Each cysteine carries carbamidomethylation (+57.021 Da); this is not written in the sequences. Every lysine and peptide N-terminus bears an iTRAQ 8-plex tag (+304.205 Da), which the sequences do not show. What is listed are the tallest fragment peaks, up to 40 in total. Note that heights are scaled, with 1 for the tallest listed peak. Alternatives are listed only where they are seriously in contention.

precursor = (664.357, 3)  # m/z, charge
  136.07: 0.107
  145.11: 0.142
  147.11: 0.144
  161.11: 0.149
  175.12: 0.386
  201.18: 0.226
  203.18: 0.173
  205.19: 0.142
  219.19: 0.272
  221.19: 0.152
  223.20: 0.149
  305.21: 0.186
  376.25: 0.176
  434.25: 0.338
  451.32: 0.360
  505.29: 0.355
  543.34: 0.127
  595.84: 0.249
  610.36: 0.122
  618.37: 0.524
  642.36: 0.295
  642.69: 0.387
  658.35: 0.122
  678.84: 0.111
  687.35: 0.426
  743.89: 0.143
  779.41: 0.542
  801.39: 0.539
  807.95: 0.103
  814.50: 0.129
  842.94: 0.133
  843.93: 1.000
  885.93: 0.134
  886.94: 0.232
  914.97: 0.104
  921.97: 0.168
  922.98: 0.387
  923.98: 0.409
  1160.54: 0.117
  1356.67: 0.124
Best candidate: EALPVYGRPGTNQER - 90%
Formula: C79[13C]7H139N26[15N]O27 | Calculated monoisotopic mass: 1990.0539 Da | Share of listed intensity explained: 42% | Cleavages seen: 6 of 14 | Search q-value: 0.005 | Species: Phaeodactylum tricornutum | Specificity: one end was not made by the enzyme | Order taken from the database: P4-V5, Y6-R8, P9-E14
Peak annotations:
779.41 y14++
801.39 y7
618.37 b3
687.35 y12++
175.12 y1
505.29 b2
434.25 b1
595.84 b8++
743.89 y13++
814.50 b5
1356.67 y12-NH3
658.35 precursor-H2O+++
1160.54 y10-NH3
678.84 y12-NH3++
136.07 imm Y

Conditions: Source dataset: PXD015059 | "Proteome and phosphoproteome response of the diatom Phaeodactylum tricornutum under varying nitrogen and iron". The sample was obtained from Phaeodactylum tricornutum. Sample conditions: material: cells. Enzymatic digestion was performed using trypsin. The peptides were measured on LTQ Orbitrap Velos.